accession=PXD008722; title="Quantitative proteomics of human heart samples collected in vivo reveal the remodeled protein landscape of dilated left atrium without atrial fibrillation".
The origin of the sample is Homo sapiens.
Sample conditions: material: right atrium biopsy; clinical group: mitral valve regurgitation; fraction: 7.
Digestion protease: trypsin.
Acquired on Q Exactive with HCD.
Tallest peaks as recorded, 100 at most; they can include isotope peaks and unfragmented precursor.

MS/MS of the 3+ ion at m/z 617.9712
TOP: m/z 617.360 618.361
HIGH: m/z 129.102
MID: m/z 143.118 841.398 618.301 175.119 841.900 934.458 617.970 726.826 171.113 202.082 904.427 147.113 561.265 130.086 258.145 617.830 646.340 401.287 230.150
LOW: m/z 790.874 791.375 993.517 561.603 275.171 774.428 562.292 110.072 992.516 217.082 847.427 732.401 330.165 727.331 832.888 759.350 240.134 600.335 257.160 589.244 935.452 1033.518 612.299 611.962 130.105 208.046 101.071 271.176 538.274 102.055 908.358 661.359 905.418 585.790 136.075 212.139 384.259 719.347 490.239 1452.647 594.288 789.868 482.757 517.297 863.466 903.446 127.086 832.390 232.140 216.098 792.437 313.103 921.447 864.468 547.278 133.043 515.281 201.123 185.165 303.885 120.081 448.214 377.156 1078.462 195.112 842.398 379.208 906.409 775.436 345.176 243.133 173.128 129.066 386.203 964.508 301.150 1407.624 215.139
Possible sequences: {"AVTKDEDEW(+3.99)KELEQK": 0.90}
PTMs: oxidation to kynurenine on W9; Calculated monoisotopic mass: 1850.8898 Da; Intensity explained: 41%; Backbone bonds with an ion: 12 of 14; Organism: Homo sapiens; Neutral mass: 1850.892 Da; Residues the ladder does not order: E6-D7, L12-E13
Fragment annotation: y1-H2O at 129.10, a2 at 143.12, y13^2+ at 841.40, prec^3+ M+1 at 618.30, y13^2+ M+1 at 841.90, prec^3+ at 617.97, y11^2+ at 726.83, b2 at 171.11, y1 at 147.11, y13^3+ at 561.27, y1-NH3 at 130.09, b5^2+ at 258.15, y5 at 646.34, y12^2+ at 790.87, y12^2+ M+1 at 791.38, y13^3+ M+1 at 561.60, y2 at 275.17, y6 at 774.43, y11^2+ M+1 at 727.33, y13-NH3^2+ at 832.89, b7 at 759.35, y2-H2O at 257.16, prec-H2O^3+ M+1 at 612.30, prec-H2O^3+ at 611.96, y1-H2O M+1 at 130.11, imm. Q at 101.07, y8-H2O^2+ at 538.27, imm. E at 102.06, y11 at 1452.65, y14^3+ at 594.29, y7^2+ at 482.76, y4 at 517.30, y13-H2O^2+ at 832.39, y8^2+ at 547.28, b5 at 515.28, internal EW(+3.99)K at 448.21, b9 at 1078.46, y13^2+ M+2 at 842.40, y6-NH3^2+ at 379.21, y6 M+1 at 775.44, internal TKD at 345.18, y3-H2O at 386.20, y7 at 964.51